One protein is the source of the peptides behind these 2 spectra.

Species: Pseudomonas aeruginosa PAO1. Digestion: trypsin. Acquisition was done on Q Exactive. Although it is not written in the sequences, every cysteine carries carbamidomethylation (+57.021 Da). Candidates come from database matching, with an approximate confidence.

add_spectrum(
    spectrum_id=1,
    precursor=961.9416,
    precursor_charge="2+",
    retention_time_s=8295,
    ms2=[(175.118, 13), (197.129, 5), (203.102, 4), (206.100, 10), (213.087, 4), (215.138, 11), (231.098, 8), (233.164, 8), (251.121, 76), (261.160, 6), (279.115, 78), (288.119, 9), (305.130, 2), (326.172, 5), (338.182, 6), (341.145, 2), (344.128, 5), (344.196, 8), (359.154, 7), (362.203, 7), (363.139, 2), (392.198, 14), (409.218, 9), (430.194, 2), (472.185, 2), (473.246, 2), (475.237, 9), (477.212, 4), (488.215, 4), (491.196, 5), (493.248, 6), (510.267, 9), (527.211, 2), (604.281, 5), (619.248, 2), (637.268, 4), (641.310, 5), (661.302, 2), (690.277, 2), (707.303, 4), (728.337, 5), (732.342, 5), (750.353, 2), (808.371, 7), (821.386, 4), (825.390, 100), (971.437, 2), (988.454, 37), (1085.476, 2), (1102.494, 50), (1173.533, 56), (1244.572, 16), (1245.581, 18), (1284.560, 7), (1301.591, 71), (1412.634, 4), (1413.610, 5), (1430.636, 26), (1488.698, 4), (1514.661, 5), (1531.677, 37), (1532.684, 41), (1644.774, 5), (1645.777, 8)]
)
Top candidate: MFITEGAANYPSMTAYR - 99%
Marked peaks:
175.12  y1 +R
338.18  y2 +Y
409.22  y3 +A
510.27  y4 +T
641.31  y5 +M
728.34  y6 +S
825.39  y7 +P
988.45  y8 +Y
1102.49  y9 +N
1173.53  y10 +A
1244.57  y11 +A
1301.59  y12 +G
1430.64  y13 +E
1531.68  y14 +T
1644.77  y15 +I
279.12  b2 +MF
392.20  b3 +I
493.25  b4 +T
750.35  b7 +EGA
821.39  b8 +A
1413.61  b13
1514.66  b14 +T
808.37  y7-NH3
971.44  y8-NH3
1085.48  y9-NH3
1284.56  y12-NH3
1412.63  y13-H2O
707.30  y13-NH3++
475.24  b4-H2O
604.28  b5-H2O
661.30  b6-H2O
732.34  b7-H2O
251.12  a2
197.13  IT-H2O internal
203.10  TE-CO internal
213.09  TE-H2O internal
215.14  IT internal
231.10  TE internal
233.16  FI-CO internal
261.16  FI internal
288.12  TEG internal
359.15  TEGA internal
488.22  PSMTA internal
1245.58  y11 isotope
1532.68  y14 isotope
1645.78  y15 isotope

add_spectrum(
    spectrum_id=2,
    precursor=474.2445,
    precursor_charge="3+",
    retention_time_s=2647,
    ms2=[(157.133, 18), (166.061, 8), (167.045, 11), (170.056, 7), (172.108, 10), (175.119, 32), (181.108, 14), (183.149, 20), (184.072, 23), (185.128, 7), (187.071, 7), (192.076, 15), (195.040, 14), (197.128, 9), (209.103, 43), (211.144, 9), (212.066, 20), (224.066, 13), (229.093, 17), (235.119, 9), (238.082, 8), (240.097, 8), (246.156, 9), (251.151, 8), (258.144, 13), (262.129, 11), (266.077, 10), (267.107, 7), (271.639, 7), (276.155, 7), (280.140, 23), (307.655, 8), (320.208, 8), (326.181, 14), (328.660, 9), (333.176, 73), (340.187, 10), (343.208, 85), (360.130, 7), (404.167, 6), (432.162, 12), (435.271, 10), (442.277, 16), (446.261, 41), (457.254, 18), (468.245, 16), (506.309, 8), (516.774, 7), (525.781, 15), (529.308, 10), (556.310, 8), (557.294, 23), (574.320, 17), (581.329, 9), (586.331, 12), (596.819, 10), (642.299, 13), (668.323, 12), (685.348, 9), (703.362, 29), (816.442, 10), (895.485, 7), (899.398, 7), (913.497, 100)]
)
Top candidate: NNAAHPIEQIGEK - 99%
Marked peaks:
276.16  y2 +EK
333.18  y3 +G
446.26  y4 +I
574.32  y5 +Q
703.36  y6 +E
816.44  y7 +I
913.50  y8 +P
457.25  y8++
525.78  y9++ +H
596.82  y11++ +AA
229.09  b2 +NN
258.14  y2-H2O
556.31  y5-H2O
557.29  y5-NH3
685.35  y6-H2O
895.49  y8-H2O
516.77  y9-H2O++
212.07  b2-NH3
468.25  parent-H2O+++
181.11  AH-CO internal
183.15  PI-CO internal
187.07  GE internal
209.10  AH internal
211.14  PI internal
235.12  HP internal
280.14  AAH internal
340.19  PIE internal
581.33  PIEQI internal

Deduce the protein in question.
Ketol-acid reductoisomerase (NADP(+)) (ilvC, Q9HVA2).

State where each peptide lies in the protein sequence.
MFITEGAANYPSMTAYR (289-305), NNAAHPIEQIGEK (307-319).

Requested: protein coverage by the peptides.
Coverage 9% (30/338 residues).